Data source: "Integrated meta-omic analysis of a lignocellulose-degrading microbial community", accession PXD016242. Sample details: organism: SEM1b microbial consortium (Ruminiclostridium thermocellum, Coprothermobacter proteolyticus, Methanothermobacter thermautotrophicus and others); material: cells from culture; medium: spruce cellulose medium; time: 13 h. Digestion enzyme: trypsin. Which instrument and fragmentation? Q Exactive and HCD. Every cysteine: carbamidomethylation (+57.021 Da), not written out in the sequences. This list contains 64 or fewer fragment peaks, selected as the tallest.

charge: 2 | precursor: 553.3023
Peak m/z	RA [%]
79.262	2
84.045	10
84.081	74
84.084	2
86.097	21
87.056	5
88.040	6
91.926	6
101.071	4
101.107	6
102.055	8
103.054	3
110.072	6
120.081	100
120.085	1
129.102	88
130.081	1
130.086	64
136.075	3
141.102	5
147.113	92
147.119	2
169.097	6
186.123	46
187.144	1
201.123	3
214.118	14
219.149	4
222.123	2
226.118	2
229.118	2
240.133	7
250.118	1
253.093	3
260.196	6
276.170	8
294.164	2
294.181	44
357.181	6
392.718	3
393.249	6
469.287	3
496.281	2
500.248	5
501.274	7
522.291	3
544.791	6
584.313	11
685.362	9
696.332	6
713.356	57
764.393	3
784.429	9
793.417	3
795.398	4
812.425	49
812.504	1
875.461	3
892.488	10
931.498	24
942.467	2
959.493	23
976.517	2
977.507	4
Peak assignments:
m/z 147.113: y1 +K
m/z 294.181: y2 +F
m/z 393.249: y3 +V
m/z 522.291: y4 +E
m/z 793.417: y6 +RD
m/z 892.488: y7 +V
m/z 496.281: y8++ +V
m/z 214.118: b2 +NV
m/z 469.287: b4 +VR
m/z 584.313: b5 +D
m/z 713.356: b6 +E
m/z 357.181: b6++
m/z 812.425: b7 +V
m/z 959.493: b8 +F
m/z 129.102: y1-H2O
m/z 130.086: y1-NH3
m/z 276.170: y2-H2O
m/z 875.461: y7-NH3
m/z 696.332: b6-NH3
m/z 795.398: b7-NH3
m/z 942.467: b8-NH3
m/z 87.056: a1
m/z 186.123: a2
m/z 685.362: a6
m/z 784.429: a7
m/z 931.498: a8
m/z 544.791: precursor-NH3++
m/z 201.123: internal EV-CO
m/z 229.118: internal EV
m/z 500.248: internal VRDE
m/z 84.045: Imm-E-H2O
m/z 84.081: Imm-K-NH3
m/z 88.040: Imm-D
m/z 101.107: Imm-K
m/z 102.055: Imm-E
m/z 120.081: Imm-F
Rank 1: NVVRDEVFK
Assignment confidence: almost certain, 99%
Modifications: none
Calculated monoisotopic mass: 1104.5928 Da
Intensity explained: 88%
From protein: S-adenosylmethionine synthase (mat, O27429)
Location: 231-239
Neutral mass: 1104.590 Da